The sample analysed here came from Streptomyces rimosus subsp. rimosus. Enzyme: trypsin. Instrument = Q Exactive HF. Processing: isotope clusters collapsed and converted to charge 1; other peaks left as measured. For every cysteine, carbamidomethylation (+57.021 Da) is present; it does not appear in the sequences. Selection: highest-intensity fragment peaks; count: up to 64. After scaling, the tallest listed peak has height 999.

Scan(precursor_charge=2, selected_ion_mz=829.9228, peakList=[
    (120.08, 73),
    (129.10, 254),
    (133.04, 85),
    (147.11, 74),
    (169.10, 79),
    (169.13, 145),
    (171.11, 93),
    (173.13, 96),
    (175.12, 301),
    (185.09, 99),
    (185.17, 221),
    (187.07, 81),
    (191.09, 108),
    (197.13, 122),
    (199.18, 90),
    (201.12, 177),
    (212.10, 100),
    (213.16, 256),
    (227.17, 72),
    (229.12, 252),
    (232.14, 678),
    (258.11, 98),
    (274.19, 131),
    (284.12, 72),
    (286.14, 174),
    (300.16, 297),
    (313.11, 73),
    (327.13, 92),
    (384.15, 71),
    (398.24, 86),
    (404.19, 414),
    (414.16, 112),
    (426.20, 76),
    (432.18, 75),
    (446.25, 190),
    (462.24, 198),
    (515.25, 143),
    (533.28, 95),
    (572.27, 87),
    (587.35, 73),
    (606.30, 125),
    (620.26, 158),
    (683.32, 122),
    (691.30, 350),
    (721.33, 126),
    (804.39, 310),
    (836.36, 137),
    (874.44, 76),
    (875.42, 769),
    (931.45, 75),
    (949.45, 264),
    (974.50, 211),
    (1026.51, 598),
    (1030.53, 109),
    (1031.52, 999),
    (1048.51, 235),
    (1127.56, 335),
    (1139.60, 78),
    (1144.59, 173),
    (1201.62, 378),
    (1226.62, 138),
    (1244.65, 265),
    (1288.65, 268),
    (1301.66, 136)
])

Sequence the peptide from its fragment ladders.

The precursor at m/z 829.9228 with charge 2+ has a neutral mass of 1657.831 Da.

y ions read from the C-terminal end; the starting point is water plus a proton (19.018):
y1 175.12: +156.10 = R
y2 232.14: +57.02 = G
y4 404.19: +172.05 = tentatively D + G, order unknown
y6 620.26: +216.07 = tentatively D + T, or E + S, order unknown
y7 691.30: +71.04 = A
y8 804.39: +113.09 = L/I
y9 875.42: +71.03 = A
y10 974.50: +99.08 = V
y11 1031.52: +57.02 = G
y12 1144.59: +113.07 = L/I
y13 1201.62: +57.03 = G
y14 1288.65: +87.03 = S
From: last y ion; to: whole peptide (MH+); difference: 370.19 = a gap, left open

b ladder (N-terminus first), start = proton (1.007):
b2 229.12: +228.11 = tentatively D + L/I, or E + V, or M + P, order unknown
b3 300.16: +71.04 = A

From b 300.16, y 1288.65 and the neutral mass: 71.04 = A

These singly charged ions give only part of the sequence: [gap 228.11]AASGLGVALA[gap 216.07][gap 172.05]GR. Any L could be I.

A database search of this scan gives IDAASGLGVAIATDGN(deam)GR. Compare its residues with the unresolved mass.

Gap 228.11 -> ID (228.111)
Gap 216.07 -> TD (216.075)
Gap 172.05 -> GN(deam) (172.048)
The peptide's calculated mass is 1657.827 Da.

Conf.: secure, 99%
Annotation: int(GL) at 171.11, y1 at 175.12, int(DA) at 187.07, a2 at 201.12, b2 at 229.12, y2 at 232.14, int(DAA) at 258.11, b3 at 300.16, y4 at 404.19, y6 at 620.26, y7 at 691.30, y8 at 804.39, y9 at 875.42, y10 at 974.50, y11 at 1031.52, y12-NH3 at 1127.56, y12 at 1144.59, y13 at 1201.62, y14 at 1288.65